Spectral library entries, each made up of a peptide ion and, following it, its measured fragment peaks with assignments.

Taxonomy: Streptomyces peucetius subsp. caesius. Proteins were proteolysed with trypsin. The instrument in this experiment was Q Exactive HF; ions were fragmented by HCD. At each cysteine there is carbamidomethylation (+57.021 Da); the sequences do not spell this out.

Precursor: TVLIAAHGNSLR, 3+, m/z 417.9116
-----
1) 87.100: I = 3
2) 101.071: I = 14
3) 110.072: I = 18 = Imm-H
4) 115.087: I = 3
5) 116.070: I = 2
6) 120.081: I = 5
7) 128.107: I = 9
8) 129.102: I = 16
9) 130.087: I = 6
10) 136.076: I = 17
11) 141.103: I = 2
12) 147.113: I = 9
13) 148.076: I = 7
14) 155.118: I = 4
15) 157.134: I = 2 = internal IA-CO
16) 158.092: I = 5 = y1-NH3
17) 173.129: I = 100 = a2
18) 175.119: I = 23 = y1
19) 181.108: I = 2 = internal AH-CO
20) 183.113: I = 2 = b2-H2O
21) 185.128: I = 5 = internal IA
22) 185.165: I = 3 = internal VL-CO
23) 193.097: I = 31
24) 195.088: I = 2 = internal HG
25) 199.180: I = 27 = internal LI-CO
26) 201.123: I = 21 = b2
27) 209.104: I = 4 = internal AH
28) 213.160: I = 2 = internal VL
29) 215.139: I = 2
30) 218.149: I = 6
31) 226.089: I = 2
32) 226.118: I = 3
33) 227.175: I = 16 = internal LI
34) 228.175: I = 2
35) 233.165: I = 3
36) 240.133: I = 5
37) 246.182: I = 5
38) 249.160: I = 6
39) 256.166: I = 2 = internal IAA
40) 258.145: I = 3
41) 261.160: I = 3
42) 262.130: I = 2
43) 280.140: I = 3 = internal AAH
44) 288.204: I = 2 = y2
45) 298.212: I = 8 = internal LIA
46) 306.181: I = 11
47) 342.183: I = 26 = y6++
48) 360.181: I = 4
49) 377.703: I = 7 = y7++
50) 413.221: I = 15 = y8++
51) 469.763: I = 7 = y9++
52) 485.303: I = 2
53) 489.278: I = 3 = y4
54) 503.320: I = 11
55) 526.303: I = 3 = y10++
56) 546.300: I = 28 = y5
57) 556.346: I = 2
58) 557.353: I = 5
59) 616.406: I = 4
60) 683.358: I = 16 = y6
61) 754.392: I = 10 = y7
62) 814.481: I = 2
63) 825.432: I = 28 = y8
64) 938.509: I = 2 = y9
-----
Confidence: firm, 99%

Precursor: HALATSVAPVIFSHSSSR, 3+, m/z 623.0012
-----
1) 129.102: I = 41
2) 136.076: I = 100
3) 136.087: I = 17
4) 141.066: I = 18
5) 143.118: I = 19
6) 147.113: I = 29
7) 157.134: I = 19 = internal AL-CO
8) 159.092: I = 21
9) 169.097: I = 21 = internal AP
10) 169.134: I = 43 = internal PV-CO
11) 173.129: I = 24
12) 175.120: I = 84 = y1
13) 181.110: I = 40 = a2
14) 185.129: I = 16 = internal AL
15) 197.128: I = 36 = internal PV
16) 201.123: I = 20
17) 209.104: I = 91 = b2
18) 212.103: I = 23
19) 215.139: I = 24
20) 225.171: I = 22
21) 240.098: I = 23
22) 245.092: I = 20
23) 276.065: I = 20
24) 283.145: I = 20
25) 287.142: I = 20 = y5++
26) 290.151: I = 30
27) 301.516: I = 18
28) 304.178: I = 43 = b3-H2O
29) 322.140: I = 19 = y6-NH3++
30) 341.186: I = 18
31) 370.172: I = 18
32) 402.213: I = 19
33) 436.215: I = 36 = y4
34) 479.249: I = 27
35) 541.309: I = 16
36) 563.292: I = 33 = b6-H2O
37) 567.295: I = 19
38) 573.273: I = 30 = y5
39) 578.312: I = 18
40) 581.302: I = 37 = b6
41) 603.272: I = 20
42) 660.306: I = 64 = y6
43) 662.357: I = 28 = b7-H2O
44) 674.311: I = 45
45) 675.364: I = 39
46) 680.371: I = 38 = b7
47) 699.349: I = 19
48) 751.408: I = 61 = b8
49) 807.376: I = 96 = y7
50) 821.382: I = 19
51) 822.422: I = 25
52) 915.415: I = 39
53) 920.455: I = 69 = y8
54) 947.530: I = 21 = b10
55) 948.516: I = 19
56) 957.484: I = 23
57) 970.475: I = 24
58) 983.555: I = 18
59) 984.547: I = 34
60) 1014.477: I = 17
61) 1019.527: I = 32 = y9
62) 1066.502: I = 33
63) 1116.582: I = 93 = y10
64) 1187.612: I = 27 = y11
-----
Confidence: firm, 99%

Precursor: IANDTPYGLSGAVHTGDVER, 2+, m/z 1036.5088
-----
1) 157.134: I = 8 = a2
2) 173.078: I = 4
3) 175.119: I = 23 = y1
4) 185.128: I = 14 = b2
5) 186.087: I = 4 = internal AN
6) 217.082: I = 6 = internal DT
7) 230.077: I = 13 = internal ND
8) 233.129: I = 13 = internal PY-CO
9) 261.123: I = 7 = internal PY
10) 299.172: I = 8 = b3
11) 301.114: I = 9 = internal AND
12) 304.161: I = 6 = y2
13) 313.114: I = 11 = internal NDT-H2O
14) 314.098: I = 4
15) 318.144: I = 16 = internal PYG
16) 331.125: I = 12 = internal NDT
17) 335.171: I = 4
18) 367.124: I = 7
19) 384.152: I = 13
20) 385.138: I = 7
21) 402.162: I = 11 = internal ANDT
22) 403.231: I = 45 = y3
23) 414.199: I = 12 = b4
24) 426.198: I = 5
25) 431.231: I = 8 = internal PYGL
26) 452.217: I = 4
27) 470.224: I = 5
28) 487.250: I = 5 = a5
29) 497.237: I = 8 = b5-H2O
30) 515.250: I = 13 = b5
31) 518.258: I = 6 = y4
32) 575.280: I = 17 = y5
33) 646.315: I = 4
34) 649.327: I = 6 = y13++
35) 676.327: I = 23 = y6
36) 730.861: I = 6 = y14++
37) 745.384: I = 4
38) 770.386: I = 6 = y15-H2O++
39) 779.387: I = 29 = y15++
40) 795.372: I = 4 = y7-H2O
41) 796.365: I = 4 = y7-NH3
42) 813.384: I = 49 = y7
43) 815.369: I = 6
44) 829.918: I = 9 = y16++
45) 912.455: I = 18 = y8
46) 955.545: I = 6
47) 983.489: I = 11 = y9
48) 1028.004: I = 4
49) 1028.489: I = 5
50) 1040.514: I = 28 = y10
51) 1109.536: I = 4 = y11-H2O
52) 1117.647: I = 5
53) 1127.544: I = 63 = y11
54) 1155.530: I = 4
55) 1240.631: I = 15 = y12
56) 1297.651: I = 41 = y13
57) 1383.639: I = 4
58) 1460.715: I = 17 = y14
59) 1497.731: I = 4 = b15
60) 1539.764: I = 7 = y15-H2O
61) 1540.740: I = 9 = y15-NH3
62) 1557.769: I = 100 = y15
63) 1658.808: I = 5 = y16
64) 1669.774: I = 4 = b17
-----
Confidence: firm, 99%

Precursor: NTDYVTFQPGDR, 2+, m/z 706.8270
-----
1) 101.071: I = 7 = Imm-Q
2) 110.072: I = 15
3) 120.081: I = 10 = Imm-F
4) 129.066: I = 8
5) 129.103: I = 21
6) 130.086: I = 7
7) 136.076: I = 36 = Imm-Y
8) 143.081: I = 17
9) 143.118: I = 7
10) 147.113: I = 9
11) 158.092: I = 5 = y1-NH3
12) 169.098: I = 5
13) 169.133: I = 7
14) 171.077: I = 16
15) 175.119: I = 60 = y1
16) 181.061: I = 10
17) 188.103: I = 21 = a2
18) 197.129: I = 5
19) 198.087: I = 15 = b2-H2O
20) 199.071: I = 25 = b2-NH3
21) 201.123: I = 12 = internal VT
22) 216.098: I = 81 = b2
23) 217.081: I = 8 = internal TD
24) 229.118: I = 10
25) 230.114: I = 7
26) 235.145: I = 6
27) 242.151: I = 13
28) 251.102: I = 7 = internal DY-CO
29) 262.139: I = 4
30) 270.107: I = 6 = internal PGD
31) 279.098: I = 11 = internal DY
32) 287.135: I = 4
33) 291.146: I = 5
34) 301.505: I = 8
35) 313.115: I = 17 = b3-H2O
36) 314.097: I = 9 = b3-NH3
37) 331.125: I = 35 = b3
38) 363.188: I = 6
39) 364.189: I = 7 = internal YVT
40) 380.148: I = 5 = internal TDY
41) 427.192: I = 26 = y4-NH3
42) 444.221: I = 73 = y4
43) 448.183: I = 6
44) 463.802: I = 5
45) 464.307: I = 6
46) 466.195: I = 5 = a4
47) 476.176: I = 6 = b4-H2O
48) 494.190: I = 11 = b4
49) 542.267: I = 5
50) 555.255: I = 9 = y5-NH3
51) 572.283: I = 14 = y5
52) 656.809: I = 6
53) 671.336: I = 5
54) 688.379: I = 13
55) 689.356: I = 27
56) 697.416: I = 6
57) 713.438: I = 5
58) 714.444: I = 6
59) 719.347: I = 30 = y6
60) 820.396: I = 100 = y7
61) 919.462: I = 50 = y8
62) 1082.530: I = 25 = y9
63) 1197.552: I = 26 = y10
64) 1215.557: I = 6
-----
Confidence: firm, 99%